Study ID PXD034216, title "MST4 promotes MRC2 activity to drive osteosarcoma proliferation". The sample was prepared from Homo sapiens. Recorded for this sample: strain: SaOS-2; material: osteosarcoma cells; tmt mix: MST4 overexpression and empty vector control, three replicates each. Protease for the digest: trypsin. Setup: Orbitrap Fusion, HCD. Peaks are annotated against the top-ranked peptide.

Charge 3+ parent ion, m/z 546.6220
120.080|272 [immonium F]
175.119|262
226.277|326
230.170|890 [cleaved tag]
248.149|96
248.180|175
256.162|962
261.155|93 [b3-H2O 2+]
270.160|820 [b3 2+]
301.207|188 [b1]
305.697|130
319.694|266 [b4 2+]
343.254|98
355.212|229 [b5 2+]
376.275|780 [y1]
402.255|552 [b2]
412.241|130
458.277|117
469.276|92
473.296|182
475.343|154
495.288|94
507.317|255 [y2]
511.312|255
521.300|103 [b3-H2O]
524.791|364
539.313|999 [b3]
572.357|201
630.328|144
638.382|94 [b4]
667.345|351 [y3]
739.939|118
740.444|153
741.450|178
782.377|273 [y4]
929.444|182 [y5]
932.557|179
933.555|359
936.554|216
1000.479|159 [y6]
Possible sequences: {"[TMT6plex]-ATHVAFDC[Carbamidomethyl]MK[TMT6plex]": "99%"}
Modifications: a TMT 6/10/11-plex tag on the N-terminus, carbamidomethylation on C8 and a TMT 6/10/11-plex tag on K10
Formula: C66[13C]8H118N16[15N]2O19S2
Precursor mass error: -1.8 ppm
Backbone bonds with an ion: 9 of 9
Protein match: 1-acyl-sn-glycerol-3-phosphate acyltransferase epsilon (AGPAT5, Q9NUQ2)
Residues: 210-219
Taxon: Homo sapiens
Neutral mass: 1636.844 Da
Residues the ladder does not order: none